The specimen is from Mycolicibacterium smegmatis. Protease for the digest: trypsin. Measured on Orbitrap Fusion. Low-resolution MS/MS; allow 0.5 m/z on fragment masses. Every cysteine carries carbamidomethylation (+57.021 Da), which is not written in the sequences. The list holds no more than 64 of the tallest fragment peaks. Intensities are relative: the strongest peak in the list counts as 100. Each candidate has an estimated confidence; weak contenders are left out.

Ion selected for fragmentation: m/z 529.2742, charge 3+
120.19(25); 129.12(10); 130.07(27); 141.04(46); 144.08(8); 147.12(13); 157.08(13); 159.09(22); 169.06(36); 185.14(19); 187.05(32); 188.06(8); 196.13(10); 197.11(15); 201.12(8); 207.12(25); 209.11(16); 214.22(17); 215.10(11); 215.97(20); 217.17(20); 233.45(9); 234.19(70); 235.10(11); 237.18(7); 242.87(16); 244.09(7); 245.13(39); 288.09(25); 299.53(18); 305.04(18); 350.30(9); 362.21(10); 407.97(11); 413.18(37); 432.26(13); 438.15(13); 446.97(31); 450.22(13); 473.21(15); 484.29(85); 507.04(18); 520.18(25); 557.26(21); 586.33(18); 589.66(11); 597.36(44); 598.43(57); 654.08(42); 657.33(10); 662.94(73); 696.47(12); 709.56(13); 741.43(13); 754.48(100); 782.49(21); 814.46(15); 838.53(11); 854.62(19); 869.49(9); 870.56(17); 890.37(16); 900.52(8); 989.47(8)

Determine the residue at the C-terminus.
It is arginine (R).

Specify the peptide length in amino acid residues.
13 residues in total.

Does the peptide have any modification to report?
No, there is none to report.

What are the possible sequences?
NFEVRDEVIAHTR
P(correct): 0.99
Runners-up: nothing close

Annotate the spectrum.
immonium F at 120.19 | y1-H2O at 157.08 | y3²⁺ at 207.12 | a2 at 234.19 | y4²⁺ at 242.87 | b2-NH3 at 245.13 | y3 at 413.18 | b4-NH3 at 473.21 | y4 at 484.29 | y5 at 597.36 | y10²⁺ at 598.43 | y11²⁺ at 662.94 | y6 at 696.47 | b7 at 890.37 | b8 at 989.47

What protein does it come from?
Transketolase (tkt, A0QWY0), residues 306 to 318.

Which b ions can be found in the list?
b7 and b8.

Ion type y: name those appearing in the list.
y3, y4, y5, y6, y10 and y11.

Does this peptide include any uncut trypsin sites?
1, C-terminal to R5.